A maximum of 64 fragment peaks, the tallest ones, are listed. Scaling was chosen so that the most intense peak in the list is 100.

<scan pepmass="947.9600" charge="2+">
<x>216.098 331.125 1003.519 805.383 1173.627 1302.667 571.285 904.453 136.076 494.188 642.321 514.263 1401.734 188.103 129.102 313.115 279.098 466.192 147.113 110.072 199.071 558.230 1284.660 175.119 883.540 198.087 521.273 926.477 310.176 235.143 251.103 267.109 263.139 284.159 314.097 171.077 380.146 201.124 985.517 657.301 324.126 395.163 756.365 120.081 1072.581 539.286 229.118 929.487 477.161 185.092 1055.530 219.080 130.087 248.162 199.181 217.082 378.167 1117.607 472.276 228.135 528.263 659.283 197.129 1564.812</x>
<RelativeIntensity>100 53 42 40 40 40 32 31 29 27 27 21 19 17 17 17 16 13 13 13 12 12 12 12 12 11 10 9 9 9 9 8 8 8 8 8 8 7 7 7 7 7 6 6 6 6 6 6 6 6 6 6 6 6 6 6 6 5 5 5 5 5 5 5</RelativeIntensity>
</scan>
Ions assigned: 147.113 = y1, 248.162 = y2, 514.263 = y4, 571.285 = y5, 642.321 = y6, 805.383 = y7, 904.453 = y8, 1003.519 = y9, 1173.627 = y11, 1302.667 = y12, 1401.734 = y13, 1564.812 = y14, 216.098 = b2, 331.125 = b3, 494.188 = b4, 129.102 = y1-18, 130.087 = y1-17, 985.517 = y9-18, 1284.660 = y12-18, 198.087 = b2-18, 199.071 = b2-17, 313.115 = b3-18, 314.097 = b3-17, 477.161 = b4-17, 188.103 = a2, 466.192 = a4, 201.124 = VE-28 internal, 217.082 = TD internal, 229.118 = VE internal, 235.143 = YV-28 internal, 251.103 = DY-28 internal, 263.139 = YV internal, 267.109 = HE internal, 279.098 = DY internal, 378.167 = DYV internal, 380.146 = TDY internal, 110.072 = H immonium, 136.076 = Y immonium
Best hit: NTDYVEGIVVYAGHETK (99%)
Precursor error: -2.9 ppm; Share of listed intensity explained: 80%; Backbone bonds with an ion: 13 of 16; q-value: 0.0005; Precursor neutral mass: 1893.905 Da; Residues whose order the peaks leave open: N1-T2, G7-I8, H14-E15

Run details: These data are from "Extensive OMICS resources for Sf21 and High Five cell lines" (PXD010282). Species in the dataset: Spodoptera frugiperda and Trichoplusia ni. Recorded for this sample: strain: Sf21; material: cells; extract: tryptic peptides, high pH reversed-phase prefractionated; method: MaxQuant Andromeda peak list, HCD FTMS. The sample was digested using trypsin. The peak lists were processed by MaxQuant, which moves fragments of known charge to their 1+ m/z.